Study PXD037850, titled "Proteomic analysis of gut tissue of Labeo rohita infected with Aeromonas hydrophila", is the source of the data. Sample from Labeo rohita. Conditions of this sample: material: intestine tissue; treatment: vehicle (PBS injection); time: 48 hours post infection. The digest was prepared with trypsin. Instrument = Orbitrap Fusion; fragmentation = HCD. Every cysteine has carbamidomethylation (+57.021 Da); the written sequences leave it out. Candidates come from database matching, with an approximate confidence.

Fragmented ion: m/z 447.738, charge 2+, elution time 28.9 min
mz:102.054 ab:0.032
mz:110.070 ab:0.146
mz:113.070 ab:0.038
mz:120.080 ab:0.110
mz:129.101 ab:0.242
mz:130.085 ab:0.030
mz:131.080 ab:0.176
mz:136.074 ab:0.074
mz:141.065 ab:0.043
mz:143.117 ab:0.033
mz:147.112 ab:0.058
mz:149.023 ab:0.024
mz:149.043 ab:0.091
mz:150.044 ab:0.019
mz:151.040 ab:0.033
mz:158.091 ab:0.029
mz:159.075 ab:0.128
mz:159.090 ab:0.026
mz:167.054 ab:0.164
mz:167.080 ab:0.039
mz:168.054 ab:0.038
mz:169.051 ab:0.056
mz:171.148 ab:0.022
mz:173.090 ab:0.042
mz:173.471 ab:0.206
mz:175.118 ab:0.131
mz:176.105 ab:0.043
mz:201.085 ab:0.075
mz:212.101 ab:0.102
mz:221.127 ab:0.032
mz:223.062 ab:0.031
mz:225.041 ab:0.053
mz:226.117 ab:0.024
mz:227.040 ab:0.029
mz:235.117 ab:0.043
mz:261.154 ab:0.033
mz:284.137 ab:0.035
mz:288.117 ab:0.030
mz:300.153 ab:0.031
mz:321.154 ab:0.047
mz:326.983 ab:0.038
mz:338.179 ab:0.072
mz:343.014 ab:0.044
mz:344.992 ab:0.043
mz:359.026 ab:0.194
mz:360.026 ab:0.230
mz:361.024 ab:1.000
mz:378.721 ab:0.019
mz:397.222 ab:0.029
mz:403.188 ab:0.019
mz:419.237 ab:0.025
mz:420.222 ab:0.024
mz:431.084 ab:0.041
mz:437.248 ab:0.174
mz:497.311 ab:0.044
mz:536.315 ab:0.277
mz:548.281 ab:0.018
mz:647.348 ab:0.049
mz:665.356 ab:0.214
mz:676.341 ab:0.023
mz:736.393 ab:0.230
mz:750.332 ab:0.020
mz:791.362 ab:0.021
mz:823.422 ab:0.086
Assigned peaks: y1 +R at 175.118 | y2 +Y at 338.179 | y3 +V at 437.248 | y4 +V at 536.315 | y5 +E at 665.356 | y6 +A at 736.393 | y7 +S at 823.422 | b2 +AS at 159.075 | y1-NH3 at 158.091 | y2-NH3 at 321.154 | y3-H2O at 419.237 | y3-NH3 at 420.222 | y5-H2O at 647.348 | b2-H2O at 141.065 | b3-H2O at 212.101 | a2 at 131.080 | int. SAE at 288.117 | int. AEV at 300.153 | immonium E at 102.054 | immonium Y at 136.074
Likeliest peptide: ASAEVVYR [confident]
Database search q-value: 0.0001; Observed mass: 893.461 Da